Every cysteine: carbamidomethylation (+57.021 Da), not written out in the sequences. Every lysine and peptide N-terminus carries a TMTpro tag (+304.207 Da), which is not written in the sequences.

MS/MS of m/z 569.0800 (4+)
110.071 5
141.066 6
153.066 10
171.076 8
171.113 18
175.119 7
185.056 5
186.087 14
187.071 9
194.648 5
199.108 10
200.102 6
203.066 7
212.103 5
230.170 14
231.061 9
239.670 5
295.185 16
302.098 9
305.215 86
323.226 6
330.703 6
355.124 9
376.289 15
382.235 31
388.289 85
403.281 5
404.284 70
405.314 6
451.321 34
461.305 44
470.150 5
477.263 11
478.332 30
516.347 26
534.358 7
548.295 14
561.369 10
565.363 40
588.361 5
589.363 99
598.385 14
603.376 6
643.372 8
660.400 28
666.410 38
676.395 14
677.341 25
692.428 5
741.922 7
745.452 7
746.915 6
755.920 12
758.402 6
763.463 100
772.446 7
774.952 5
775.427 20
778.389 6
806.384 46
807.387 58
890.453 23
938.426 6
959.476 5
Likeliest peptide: VGQADDSTKPTNK, secure, 99%
Precursor mass error: +2.8 ppm
Protein: Nuclear pore complex protein Nup214 (NUP214, P35658)
Protein's organism: Homo sapiens
Precursor neutral mass: 2272.291 Da
Residues the ladder does not order: S7-T8
Fragment assignments:
110.071 5 none
141.066 6 none
153.066 10 none
171.076 8 none
171.113 18 int. PT-CO
175.119 7 none
185.056 5 int. DS-H2O
186.087 14 int. GQ
187.071 9 int. AD
194.648 5 none
199.108 10 int. PT
200.102 6 int. QA
203.066 7 int. DS
212.103 5 none
230.170 14 none
231.061 9 int. DD
239.670 5 none
295.185 16 none
302.098 9 int. ADD
305.215 86 cleaved tag
323.226 6 none
330.703 6 none
355.124 9 none
376.289 15 a1
382.235 31 y4(2+)
388.289 85 none
403.281 5 none
404.284 70 b1
405.314 6 none
451.321 34 y1
461.305 44 b2
470.150 5 none
477.263 11 none
478.332 30 none
516.347 26 int. TK-H2O
534.358 7 int. TK
548.295 14 none
561.369 10 a3
565.363 40 y2
588.361 5 none
589.363 99 b3
598.385 14 y5(2+)
603.376 6 none
643.372 8 b4-NH3
660.400 28 b4
666.410 38 y3
676.395 14 none
677.341 25 none
692.428 5 y7(2+)
741.922 7 none
745.452 7 y4-H2O
746.915 6 b9-H2O(2+)
755.920 12 b9(2+)
758.402 6 b5-NH3
763.463 100 y4
772.446 7 none
774.952 5 none
775.427 20 b5
778.389 6 none
806.384 46 none
807.387 58 none
890.453 23 b6
938.426 6 none
959.476 5 b7-H2O

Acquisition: The sample is from Homo sapiens. The protease used was trypsin. Method used for fragmentation: HCD.